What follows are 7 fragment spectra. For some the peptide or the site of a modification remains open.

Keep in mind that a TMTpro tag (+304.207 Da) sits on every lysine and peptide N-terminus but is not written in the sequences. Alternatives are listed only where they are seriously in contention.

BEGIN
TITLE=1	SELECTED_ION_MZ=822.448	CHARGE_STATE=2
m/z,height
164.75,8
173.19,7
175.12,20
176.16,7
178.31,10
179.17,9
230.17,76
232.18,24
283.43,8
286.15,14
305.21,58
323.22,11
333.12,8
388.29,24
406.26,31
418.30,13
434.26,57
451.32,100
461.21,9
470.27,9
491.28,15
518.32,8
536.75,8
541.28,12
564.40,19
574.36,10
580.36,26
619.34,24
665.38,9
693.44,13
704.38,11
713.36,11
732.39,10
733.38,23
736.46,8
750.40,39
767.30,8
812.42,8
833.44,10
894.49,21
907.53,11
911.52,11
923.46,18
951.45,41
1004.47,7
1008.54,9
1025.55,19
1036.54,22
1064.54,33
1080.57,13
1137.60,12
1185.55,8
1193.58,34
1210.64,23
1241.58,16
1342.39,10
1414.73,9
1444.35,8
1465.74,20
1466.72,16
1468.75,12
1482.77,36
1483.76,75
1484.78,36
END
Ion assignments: 451.32 [y1] | 580.36 [y2] | 693.44 [y3] | 911.52 [y4] | 1210.64 [y7] | 434.26 [b1] | 491.28 [b2] | 619.34 [b3] | 733.38 [b4] | 951.45 [b5] | 1064.54 [b6] | 1193.58 [b7] | 894.49 [y4-NH3] | 1008.54 [y5-NH3] | 406.26 [a1] | 923.46 [a5] | 1036.54 [a6] | 305.21 [cleaved tag]
Putative IDs:
  EGQNW[Dioxidation]LEK (prob. 0.90)
Modifications: dioxidation on W5; Elemental formula: C60[13C]14H116N14[15N]4O23; Share of listed intensity explained: 43%; Neutral mass: 1642.881 Da

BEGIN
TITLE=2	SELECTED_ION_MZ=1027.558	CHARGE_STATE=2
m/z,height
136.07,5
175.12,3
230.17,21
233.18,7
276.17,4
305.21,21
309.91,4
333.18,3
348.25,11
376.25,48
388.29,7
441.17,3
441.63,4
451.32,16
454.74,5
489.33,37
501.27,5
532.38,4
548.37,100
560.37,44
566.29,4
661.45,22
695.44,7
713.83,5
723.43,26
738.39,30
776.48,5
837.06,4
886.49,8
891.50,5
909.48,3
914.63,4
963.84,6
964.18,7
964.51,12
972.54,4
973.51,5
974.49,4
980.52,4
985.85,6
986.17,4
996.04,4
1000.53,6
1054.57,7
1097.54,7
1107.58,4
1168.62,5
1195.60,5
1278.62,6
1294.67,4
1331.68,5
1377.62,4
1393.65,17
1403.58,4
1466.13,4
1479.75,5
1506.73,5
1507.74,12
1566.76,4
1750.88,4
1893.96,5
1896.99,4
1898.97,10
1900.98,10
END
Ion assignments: 451.32 [y1] | 548.37 [y2] | 661.45 [y3] | 776.48 [y4] | 891.50 [y5] | 1054.57 [y6] | 1168.62 [y7] | 1331.68 [y8] | 376.25 [b1] | 489.33 [b2] | 560.37 [b3] | 723.43 [b4] | 886.49 [b5] | 1000.53 [b6] | 1278.62 [b8] | 1393.65 [b9] | 1506.73 [b10] | 348.25 [a1] | 532.38 [a3] | 695.44 [a4] | 972.54 [a6] | 441.17 [int(YYN)] | 136.07 [immonium Y] | 305.21 [cleaved tag]
Putative IDs:
  ALAYYNYDDLPK (prob. 0.99)
Modifications: only the fixed ones; Elemental formula: C84[13C]14H146N16[15N]4O27; Share of listed intensity explained: 62%; Neutral mass: 2053.101 Da

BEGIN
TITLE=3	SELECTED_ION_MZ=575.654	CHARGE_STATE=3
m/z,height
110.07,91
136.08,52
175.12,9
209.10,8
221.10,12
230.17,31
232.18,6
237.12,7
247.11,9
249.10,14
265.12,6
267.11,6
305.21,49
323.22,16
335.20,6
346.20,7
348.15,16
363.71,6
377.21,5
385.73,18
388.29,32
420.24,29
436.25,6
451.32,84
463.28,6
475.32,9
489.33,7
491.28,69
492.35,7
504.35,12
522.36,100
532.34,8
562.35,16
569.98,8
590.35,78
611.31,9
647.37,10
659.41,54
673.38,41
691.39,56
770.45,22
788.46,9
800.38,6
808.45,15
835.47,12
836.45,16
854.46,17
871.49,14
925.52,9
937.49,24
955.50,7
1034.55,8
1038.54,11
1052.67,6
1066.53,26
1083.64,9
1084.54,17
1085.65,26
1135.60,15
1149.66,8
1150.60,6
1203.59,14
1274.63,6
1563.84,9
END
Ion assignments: 451.32 [y1] | 522.36 [y2] | 659.41 [y3] | 770.45 [y4] | 385.73 [y4++] | 871.49 [y5] | 436.25 [y5++] | 1034.55 [y6] | 1135.60 [y7] | 420.24 [b1] | 491.28 [b2] | 590.35 [b3] | 691.39 [b4] | 854.46 [b5] | 955.50 [b6] | 1066.53 [b7] | 1203.59 [b8] | 1274.63 [b9] | 504.35 [y2-H2O] | 377.21 [y4-NH3++] | 673.38 [b4-H2O] | 836.45 [b5-H2O] | 937.49 [b6-H2O] | 463.28 [a2] | 562.35 [a3] | 1038.54 [a7] | 209.10 [int(HA)] | 221.10 [int(E[Dehydrated]H-CO)] | 237.12 [int(TY-CO)] | 247.11 [int(TY-H2O)] | 249.10 [int(E[Dehydrated]H)] | 265.12 [int(TY)] | 110.07 [immonium H] | 136.08 [immonium Y] | 305.21 [cleaved tag]
Putative IDs:
  DAVTYTE[Dehydrated]HAK (prob. 0.85)
  other (prob. 0.15)
Modifications: dehydration on E7; Elemental formula: C65[13C]14H123N15[15N]4O23; Share of listed intensity explained: 76%; Neutral mass: 1723.940 Da

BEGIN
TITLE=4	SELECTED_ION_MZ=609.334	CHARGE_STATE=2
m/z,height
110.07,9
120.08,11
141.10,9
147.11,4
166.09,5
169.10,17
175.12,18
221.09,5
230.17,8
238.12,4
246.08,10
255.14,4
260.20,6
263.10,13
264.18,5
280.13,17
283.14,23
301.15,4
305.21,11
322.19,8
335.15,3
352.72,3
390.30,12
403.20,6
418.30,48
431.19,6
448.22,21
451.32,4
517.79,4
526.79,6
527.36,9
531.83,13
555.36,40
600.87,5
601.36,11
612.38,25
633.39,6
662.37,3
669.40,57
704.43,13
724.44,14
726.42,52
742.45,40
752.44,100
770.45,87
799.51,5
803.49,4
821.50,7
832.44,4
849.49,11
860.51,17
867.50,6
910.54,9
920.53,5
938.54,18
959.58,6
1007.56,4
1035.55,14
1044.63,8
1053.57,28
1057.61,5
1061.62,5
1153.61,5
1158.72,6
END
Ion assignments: 166.09 [y1] | 280.13 [y2] | 448.22 [y4] | 418.30 [b1] | 555.36 [b2] | 612.38 [b3] | 669.40 [b4] | 770.45 [b5] | 867.50 [b6] | 938.54 [b7] | 526.79 [b8++] | 263.10 [y2-NH3] | 431.19 [y4-NH3] | 752.44 [b5-H2O] | 849.49 [b6-H2O] | 920.53 [b7-H2O] | 1035.55 [b8-NH3] | 517.79 [b8-H2O++] | 390.30 [a1] | 527.36 [a2] | 742.45 [a5] | 910.54 [a7] | 141.10 [int(PA-CO)] | 169.10 [int(PA)] | 283.14 [int(PAN)] | 110.07 [immonium H] | 120.08 [immonium F] | 305.21 [cleaved tag]
Putative IDs:
  LHGGTPANF (prob. 0.99)
Modifications: only the fixed ones; Elemental formula: C49[13C]7H85N13[15N]2O15; Share of listed intensity explained: 67%; Neutral mass: 1216.653 Da

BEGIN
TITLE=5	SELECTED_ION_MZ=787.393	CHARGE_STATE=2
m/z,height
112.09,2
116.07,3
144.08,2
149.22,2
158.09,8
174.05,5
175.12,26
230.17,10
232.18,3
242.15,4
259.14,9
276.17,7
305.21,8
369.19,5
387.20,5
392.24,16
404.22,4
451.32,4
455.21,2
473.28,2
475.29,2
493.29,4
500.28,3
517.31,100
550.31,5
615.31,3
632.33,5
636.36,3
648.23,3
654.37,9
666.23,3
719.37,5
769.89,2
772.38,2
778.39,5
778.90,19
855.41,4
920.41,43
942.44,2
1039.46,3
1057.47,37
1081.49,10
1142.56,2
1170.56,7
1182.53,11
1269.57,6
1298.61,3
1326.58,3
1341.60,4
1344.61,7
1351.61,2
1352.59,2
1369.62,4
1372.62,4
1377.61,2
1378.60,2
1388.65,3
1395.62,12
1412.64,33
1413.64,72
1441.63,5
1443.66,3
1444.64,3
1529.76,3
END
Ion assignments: 175.12 [y1] | 276.17 [y2] | 404.22 [y3] | 517.31 [y4] | 632.33 [y5] | 719.37 [y6] | 1081.49 [y9] | 1182.53 [y10] | 392.24 [b1] | 493.29 [b2] | 550.31 [b3] | 855.41 [b5] | 942.44 [b6] | 1057.47 [b7] | 1170.56 [b8] | 1298.61 [b9] | 158.09 [y1-NH3] | 259.14 [y2-NH3] | 387.20 [y3-NH3] | 500.28 [y4-NH3] | 615.31 [y5-NH3] | 920.41 [y7-NH3] | 475.29 [b2-H2O] | 1039.46 [b7-H2O] | 1142.56 [a8] | 778.39 [precursor-H2O++] | 242.15 [int(LQ)] | 112.09 [immonium R-NH3] | 305.21 [cleaved tag]
Putative IDs:
  STGSW[Dioxidation]SDLQTR (prob. 0.90)
Modifications: dioxidation on W5; Elemental formula: C59[13C]7H105N17[15N]2O25; Share of listed intensity explained: 58%; Neutral mass: 1572.771 Da

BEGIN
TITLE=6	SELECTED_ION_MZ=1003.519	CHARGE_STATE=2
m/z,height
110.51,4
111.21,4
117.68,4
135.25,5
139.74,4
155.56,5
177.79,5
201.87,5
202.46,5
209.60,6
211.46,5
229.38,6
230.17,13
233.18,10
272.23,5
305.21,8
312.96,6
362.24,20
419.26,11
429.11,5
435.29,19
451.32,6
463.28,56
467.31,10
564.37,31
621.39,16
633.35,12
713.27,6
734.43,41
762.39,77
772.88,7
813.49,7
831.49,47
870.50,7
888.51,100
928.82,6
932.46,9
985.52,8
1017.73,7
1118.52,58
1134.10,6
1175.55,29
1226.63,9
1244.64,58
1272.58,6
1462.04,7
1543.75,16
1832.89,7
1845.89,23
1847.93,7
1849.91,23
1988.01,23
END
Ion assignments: 451.32 [y1] | 564.37 [y2] | 621.39 [y3] | 734.43 [y4] | 831.49 [y5] | 888.51 [y6] | 1244.64 [y10] | 1543.75 [y13] | 362.24 [b1] | 463.28 [b2] | 633.35 [b4] | 762.39 [b5] | 932.46 [b7] | 1118.52 [b9] | 1175.55 [b10] | 985.52 [y7-H2O] | 1226.63 [y10-H2O] | 435.29 [a2] | 305.21 [cleaved tag]
Putative IDs:
  GTP[Oxidation]GEP[Oxidation]GADGPP[Oxidation]GP[Oxidation]K (prob. 0.75)
  other (prob. 0.25)
Neutral mass: 2005.023 Da

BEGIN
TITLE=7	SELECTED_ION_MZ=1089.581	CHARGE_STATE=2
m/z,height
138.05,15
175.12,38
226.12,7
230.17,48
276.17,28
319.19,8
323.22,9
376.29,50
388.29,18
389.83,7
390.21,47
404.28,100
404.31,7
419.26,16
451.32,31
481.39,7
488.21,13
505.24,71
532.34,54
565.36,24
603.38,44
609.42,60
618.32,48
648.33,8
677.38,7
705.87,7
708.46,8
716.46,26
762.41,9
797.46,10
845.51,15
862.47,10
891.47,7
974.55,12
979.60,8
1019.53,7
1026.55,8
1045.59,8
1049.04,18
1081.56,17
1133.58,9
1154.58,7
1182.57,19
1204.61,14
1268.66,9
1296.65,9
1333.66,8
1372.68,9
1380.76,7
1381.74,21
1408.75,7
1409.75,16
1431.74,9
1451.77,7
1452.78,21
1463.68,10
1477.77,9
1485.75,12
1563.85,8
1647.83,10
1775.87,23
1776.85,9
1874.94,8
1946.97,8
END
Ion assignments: 451.32 [y1] | 565.36 [y2] | 1019.53 [y6] | 1133.58 [y7] | 1204.61 [y8] | 1333.66 [y9] | 404.28 [b1] | 532.34 [b2] | 603.38 [b3] | 716.46 [b4] | 845.51 [b5] | 974.55 [b6] | 1045.59 [b7] | 677.38 [y3-NH3] | 376.29 [a1]
Putative IDs:
  VQALEEANN[Ammonia-loss]DLENK (prob. 0.50)
  VQALEEAN[Ammonia-loss]NDLENK (prob. 0.20)
  other (prob. 0.30)
Neutral mass: 2177.147 Da

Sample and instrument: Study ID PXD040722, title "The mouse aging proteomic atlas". The analysed material came from Mus musculus. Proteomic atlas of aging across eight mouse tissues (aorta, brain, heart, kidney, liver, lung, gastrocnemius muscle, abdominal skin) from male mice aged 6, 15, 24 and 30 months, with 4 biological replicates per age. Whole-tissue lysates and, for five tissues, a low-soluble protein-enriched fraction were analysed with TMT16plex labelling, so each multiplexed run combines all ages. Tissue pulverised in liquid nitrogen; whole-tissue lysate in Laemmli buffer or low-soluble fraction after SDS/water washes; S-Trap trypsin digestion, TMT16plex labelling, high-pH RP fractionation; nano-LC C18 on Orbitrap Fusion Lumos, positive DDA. enzyme=trypsin. Acquired on Orbitrap Fusion Lumos.